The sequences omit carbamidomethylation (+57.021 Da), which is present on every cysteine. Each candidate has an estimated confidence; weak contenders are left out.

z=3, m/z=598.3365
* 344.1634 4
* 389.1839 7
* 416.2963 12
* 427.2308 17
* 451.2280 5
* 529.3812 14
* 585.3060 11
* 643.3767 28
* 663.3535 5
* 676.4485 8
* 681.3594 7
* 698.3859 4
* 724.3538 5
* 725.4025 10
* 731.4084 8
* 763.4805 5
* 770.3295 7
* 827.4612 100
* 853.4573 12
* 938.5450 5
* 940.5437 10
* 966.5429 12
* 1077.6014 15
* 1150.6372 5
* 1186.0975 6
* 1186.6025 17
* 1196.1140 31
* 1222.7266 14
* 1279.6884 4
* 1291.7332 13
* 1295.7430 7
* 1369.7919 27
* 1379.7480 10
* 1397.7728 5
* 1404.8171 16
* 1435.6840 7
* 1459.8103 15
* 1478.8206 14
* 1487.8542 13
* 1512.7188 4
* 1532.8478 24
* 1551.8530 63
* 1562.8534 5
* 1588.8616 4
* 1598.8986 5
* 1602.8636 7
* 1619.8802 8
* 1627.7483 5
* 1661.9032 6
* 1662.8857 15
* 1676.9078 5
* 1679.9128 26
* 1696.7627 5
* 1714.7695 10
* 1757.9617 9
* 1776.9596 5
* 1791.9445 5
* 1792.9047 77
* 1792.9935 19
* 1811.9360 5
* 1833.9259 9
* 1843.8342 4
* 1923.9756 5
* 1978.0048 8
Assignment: LQM(ox)ITIHLPSPVTAQK, probability 99%
Modifications: oxidation on M3; Monoisotopic mass: 1791.9917 Da; Precursor error: -2.2 ppm; Matched intensity: 46%; Bond coverage: 8 of 15; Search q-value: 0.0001; From protein: Elongation factor 2 (Eef2, P58252); Neutral mass: 1791.988 Da; Cleavage: one end was not made by the enzyme; Order not fixed by the main ion series: T5-I6, P9-S10, P11-K16
Peak annotations: 389.1839 b3, 427.2308 b7²⁺, 585.3060 b5-H2O, 643.3767 y6, 698.3859 b6-H2O, 827.4612 y8, 853.4573 b7, 938.5450 a8, 940.5437 y9, 966.5429 b8, 1077.6014 y10, 1291.7332 y12, 1404.8171 y13, 1487.8542 y14-CH4SO, 1551.8530 y14, 1661.9032 y15-H2O, 1662.8857 y15-NH3, 1679.9128 y15, 1792.9935 precursor

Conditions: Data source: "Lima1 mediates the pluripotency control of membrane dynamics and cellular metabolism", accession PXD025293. Material from Mus musculus was analysed. Experimental condition: treatment: proximity-dependent biotinylation of Lima1 interactors; extract: anti-biotin antibody enrichment of biotinylated peptides. Enzyme: trypsin. Which instrument? timsTOF Pro. Peaks come from MaxQuant's processed lists, in which most multiply charged fragments are given as 1+.